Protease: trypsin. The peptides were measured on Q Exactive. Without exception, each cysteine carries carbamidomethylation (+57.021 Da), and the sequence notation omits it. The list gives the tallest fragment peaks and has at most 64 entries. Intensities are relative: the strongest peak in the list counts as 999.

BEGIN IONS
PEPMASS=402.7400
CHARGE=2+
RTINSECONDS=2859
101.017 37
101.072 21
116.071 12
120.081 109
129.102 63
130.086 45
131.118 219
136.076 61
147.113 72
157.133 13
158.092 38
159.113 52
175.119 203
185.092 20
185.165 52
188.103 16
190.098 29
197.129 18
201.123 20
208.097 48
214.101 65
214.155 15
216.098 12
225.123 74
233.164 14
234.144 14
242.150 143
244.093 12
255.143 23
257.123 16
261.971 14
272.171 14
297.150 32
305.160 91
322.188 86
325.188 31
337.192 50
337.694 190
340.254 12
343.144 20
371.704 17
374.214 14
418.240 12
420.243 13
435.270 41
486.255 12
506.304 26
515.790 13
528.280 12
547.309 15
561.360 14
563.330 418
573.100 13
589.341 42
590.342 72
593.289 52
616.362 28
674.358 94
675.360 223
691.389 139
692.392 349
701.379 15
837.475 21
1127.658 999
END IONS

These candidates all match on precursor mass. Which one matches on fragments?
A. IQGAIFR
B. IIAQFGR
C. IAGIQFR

The answer is IQGAIFR, option A.

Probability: 0.99
Annotated peaks:
- immonium Q, 101.07
- immonium F, 120.08
- y1-NH3, 158.09
- y1, 175.12
- a2, 214.16
- b2-NH3, 225.12
- b2, 242.15
- QGA internal, 257.12
- y2-NH3, 305.16
- y2, 322.19
- y3, 435.27
- y4, 506.30
- y5, 563.33
- y6-NH3, 674.36
- y6, 691.39